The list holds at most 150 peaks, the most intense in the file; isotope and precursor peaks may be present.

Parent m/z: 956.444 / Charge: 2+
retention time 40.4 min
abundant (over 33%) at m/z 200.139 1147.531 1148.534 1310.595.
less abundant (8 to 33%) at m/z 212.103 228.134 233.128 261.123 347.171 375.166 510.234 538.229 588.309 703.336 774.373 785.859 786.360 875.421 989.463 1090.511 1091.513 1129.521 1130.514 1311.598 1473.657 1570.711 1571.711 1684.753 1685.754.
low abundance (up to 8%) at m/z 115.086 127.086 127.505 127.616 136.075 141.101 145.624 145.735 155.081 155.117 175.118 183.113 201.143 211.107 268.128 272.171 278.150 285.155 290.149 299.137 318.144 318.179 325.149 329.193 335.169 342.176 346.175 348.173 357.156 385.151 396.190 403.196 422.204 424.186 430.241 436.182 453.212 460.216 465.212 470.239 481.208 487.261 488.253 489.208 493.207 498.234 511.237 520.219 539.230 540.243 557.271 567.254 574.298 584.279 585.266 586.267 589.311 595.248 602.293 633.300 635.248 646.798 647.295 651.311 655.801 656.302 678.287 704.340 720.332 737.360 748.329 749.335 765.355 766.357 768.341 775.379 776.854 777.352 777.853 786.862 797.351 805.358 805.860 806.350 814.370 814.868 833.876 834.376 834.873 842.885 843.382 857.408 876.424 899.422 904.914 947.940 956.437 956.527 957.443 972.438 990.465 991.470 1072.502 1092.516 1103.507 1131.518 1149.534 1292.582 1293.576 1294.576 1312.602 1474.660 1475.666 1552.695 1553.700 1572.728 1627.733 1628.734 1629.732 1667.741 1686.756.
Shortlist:
#1 NIGGPYYGTNTADTGTGPR	firm, 99%
Chemical formula: C81H122N24O30; Matched intensity: 86%; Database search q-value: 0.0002; Measured neutral mass: 1910.873 Da; Termini: one end was not made by the enzyme; Stretches of unproven order: none
Fragment assignments:
mz,ion
127.086,internal GP-28
136.075,imm. Y
155.081,internal GP
175.118,y1
200.139,a2
201.143,a2 iso1
211.107,b2-17
212.103,internal GGP
228.134,b2
233.128,internal PY-28
261.123,internal PY
268.128,b3-17
272.171,y2
285.155,b3
318.144,internal GPY
325.149,b4-17
329.193,y3
342.176,b4
375.166,internal GGPY
422.204,b5-17
424.186,internal PYY
430.241,y4
436.182,internal YGTN
470.239,y5-17
481.208,internal GPYY
487.261,y5
574.298,a6
584.279,b6-18
585.266,b6-17
586.267,b6-17 iso1
588.309,y6
589.311,y6 iso1
602.293,b6
646.798,y13-18^2
647.295,y13-18^2 iso1
655.801,y13^2
656.302,y13^2 iso1
703.336,y7
704.340,y7 iso1
737.360,a7
748.329,b7-17
749.335,b7-17 iso1
765.355,b7
766.357,b7 iso1
774.373,y8
775.379,y8 iso1
776.854,y15-18^2
777.352,y15-18^2 iso1
777.853,y15-18^2 iso2
785.859,y15^2
786.360,y15^2 iso1
786.862,y15^2 iso2
814.370,y16^2
814.868,y16^2 iso1
833.876,y17-18^2
834.376,y17-18^2 iso1
834.873,y17-18^2 iso2
842.885,y17^2
843.382,y17^2 iso1
857.408,y9-18
875.421,y9
876.424,y9 iso1
899.422,y18^2
956.437,p^2
972.438,y10-17
989.463,y10
990.465,y10 iso1
991.470,y10 iso2
1072.502,y11-18
1090.511,y11
1091.513,y11 iso1
1092.516,y11 iso2
1129.521,y12-18
1130.514,y12-18 iso1
1131.518,y12-18 iso2
1147.531,y12
1148.534,y12 iso1
1149.534,y12 iso2
1292.582,y13-18
1293.576,y13-18 iso1
1294.576,y13-18 iso2
1310.595,y13
1311.598,y13 iso1
1312.602,y13 iso2
1473.657,y14
1474.660,y14 iso1
1475.666,y14 iso2
1552.695,y15-18
1553.700,y15-18 iso1
1570.711,y15
1571.711,y15 iso1
1627.733,y16
1628.734,y16 iso1
1629.732,y16 iso2
1667.741,y17-17
1684.753,y17
1685.754,y17 iso1
1686.756,y17 iso2

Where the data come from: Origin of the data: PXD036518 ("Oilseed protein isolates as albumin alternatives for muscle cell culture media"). The sample: organism: Glycine max; material: soybean protein isolate; extract: alkaline extraction, acid precipitation, soluble at pH 7.2, ultrafiltration 3 kDa. Protease for the digest: trypsin. For these measurements the instrument was Orbitrap Exploris 480 and fragmentation was done by HCD.